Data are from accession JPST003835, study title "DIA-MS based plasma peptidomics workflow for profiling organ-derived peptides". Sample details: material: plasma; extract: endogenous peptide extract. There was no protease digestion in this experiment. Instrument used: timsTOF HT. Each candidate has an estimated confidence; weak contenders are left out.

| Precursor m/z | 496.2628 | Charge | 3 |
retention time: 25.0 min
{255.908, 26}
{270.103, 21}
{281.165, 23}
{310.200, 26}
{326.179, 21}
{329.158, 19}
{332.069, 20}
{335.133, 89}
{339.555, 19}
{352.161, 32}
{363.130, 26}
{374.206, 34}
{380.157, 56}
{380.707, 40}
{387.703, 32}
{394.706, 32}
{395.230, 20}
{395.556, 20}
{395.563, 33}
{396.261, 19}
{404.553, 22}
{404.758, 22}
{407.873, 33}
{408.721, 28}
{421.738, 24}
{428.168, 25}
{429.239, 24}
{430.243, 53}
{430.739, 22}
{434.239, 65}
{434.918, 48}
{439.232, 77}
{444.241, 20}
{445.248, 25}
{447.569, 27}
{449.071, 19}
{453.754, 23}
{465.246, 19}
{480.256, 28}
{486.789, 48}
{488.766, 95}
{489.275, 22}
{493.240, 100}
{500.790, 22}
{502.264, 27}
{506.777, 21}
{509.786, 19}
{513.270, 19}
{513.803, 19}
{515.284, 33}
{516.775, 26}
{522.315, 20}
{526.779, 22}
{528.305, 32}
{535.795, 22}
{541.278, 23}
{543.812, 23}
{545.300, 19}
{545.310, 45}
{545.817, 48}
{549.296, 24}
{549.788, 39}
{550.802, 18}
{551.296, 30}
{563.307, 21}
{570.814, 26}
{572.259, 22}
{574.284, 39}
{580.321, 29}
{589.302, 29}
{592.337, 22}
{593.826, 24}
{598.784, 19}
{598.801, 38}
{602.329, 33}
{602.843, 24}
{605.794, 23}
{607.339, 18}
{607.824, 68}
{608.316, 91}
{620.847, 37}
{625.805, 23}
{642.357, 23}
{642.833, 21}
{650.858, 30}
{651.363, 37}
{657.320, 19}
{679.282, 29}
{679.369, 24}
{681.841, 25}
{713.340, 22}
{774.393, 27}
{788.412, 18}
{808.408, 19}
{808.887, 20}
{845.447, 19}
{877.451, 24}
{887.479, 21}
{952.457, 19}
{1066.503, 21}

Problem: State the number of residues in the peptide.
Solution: It has 14 residues.

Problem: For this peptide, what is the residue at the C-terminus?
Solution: A (alanine).

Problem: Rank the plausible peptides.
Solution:
1. EGPNLVTRCKDALA: near certain

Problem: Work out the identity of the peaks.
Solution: 877.451 y8+, 439.232 y8++, 488.766 y9++, 545.310 y10++, 602.329 y11++, 650.858 y12++, 679.369 y13++, 434.239 b8++, 549.788 b10++, 480.256 y9-NH3++, 380.157 b4-H2O+, 493.240 b5-H2O+, 541.278 b10-NH3++, 598.784 b11-NH3++, 651.363 y12++ iso1

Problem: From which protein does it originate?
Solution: Albumin (Alb, P07724), residues 595 to 608.

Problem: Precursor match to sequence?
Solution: theoretical_mz=496.2609; error=+3.8 ppm.